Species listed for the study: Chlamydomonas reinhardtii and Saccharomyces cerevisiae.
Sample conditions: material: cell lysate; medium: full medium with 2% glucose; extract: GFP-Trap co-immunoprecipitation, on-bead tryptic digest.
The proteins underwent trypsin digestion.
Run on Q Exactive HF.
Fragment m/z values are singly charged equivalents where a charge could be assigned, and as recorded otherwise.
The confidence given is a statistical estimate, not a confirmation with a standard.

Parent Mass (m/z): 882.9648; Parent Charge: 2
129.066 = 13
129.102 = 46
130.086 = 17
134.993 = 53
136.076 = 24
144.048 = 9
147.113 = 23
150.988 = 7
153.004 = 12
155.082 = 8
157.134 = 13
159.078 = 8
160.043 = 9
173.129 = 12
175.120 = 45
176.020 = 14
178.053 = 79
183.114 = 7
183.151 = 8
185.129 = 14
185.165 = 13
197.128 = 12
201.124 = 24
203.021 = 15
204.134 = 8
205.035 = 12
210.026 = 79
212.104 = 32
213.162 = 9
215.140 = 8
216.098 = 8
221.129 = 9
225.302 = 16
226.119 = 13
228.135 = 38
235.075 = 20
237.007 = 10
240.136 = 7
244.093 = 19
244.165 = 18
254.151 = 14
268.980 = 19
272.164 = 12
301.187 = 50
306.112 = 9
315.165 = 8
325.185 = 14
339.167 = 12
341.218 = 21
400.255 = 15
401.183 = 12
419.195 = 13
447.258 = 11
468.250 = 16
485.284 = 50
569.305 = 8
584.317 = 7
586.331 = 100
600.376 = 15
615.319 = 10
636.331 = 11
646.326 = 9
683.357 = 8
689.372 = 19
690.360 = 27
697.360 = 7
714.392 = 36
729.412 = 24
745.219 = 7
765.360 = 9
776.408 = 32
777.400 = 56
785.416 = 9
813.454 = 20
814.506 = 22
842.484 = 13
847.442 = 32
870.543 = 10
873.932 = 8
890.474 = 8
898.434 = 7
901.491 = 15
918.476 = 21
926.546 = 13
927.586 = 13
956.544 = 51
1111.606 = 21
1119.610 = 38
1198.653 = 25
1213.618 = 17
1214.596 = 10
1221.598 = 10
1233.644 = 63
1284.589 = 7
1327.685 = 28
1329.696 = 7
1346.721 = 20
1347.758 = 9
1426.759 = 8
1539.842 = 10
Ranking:
#1 LASM[+15.9949]LNYNLESLVGPK 0.99
Mods: oxidation on M4 | Monoisotopic mass: 1763.9128 Da | Matched intensity: 26% | Bond coverage: 13 of 15 | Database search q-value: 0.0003 | Protein match: E4 ubiquitin-protein ligase UFD2 (UFD2, P54860) | Location: 768-783 | Organism: Saccharomyces cerevisiae | Neutral mass: 1763.915 Da | Residues whose order the peaks leave open: L1-A2, S11-L12
Ion assignments:
y1-H2O: 129.102
y1-NH3: 130.086
imm(Y): 136.076
y1: 147.113
a2: 157.134
b2: 185.129
y2: 244.165
b3-H2O: 254.151
b3: 272.164
y3: 301.187
internal ASM[+15.9949]: 306.112
y4: 400.255
b4-H2O: 401.183
b4: 419.195
y6: 600.376
b6: 646.326
y7: 729.412
y8: 842.484
y9: 956.544
y10: 1119.610
y11: 1233.644
y12-NH3: 1329.696
y12: 1346.721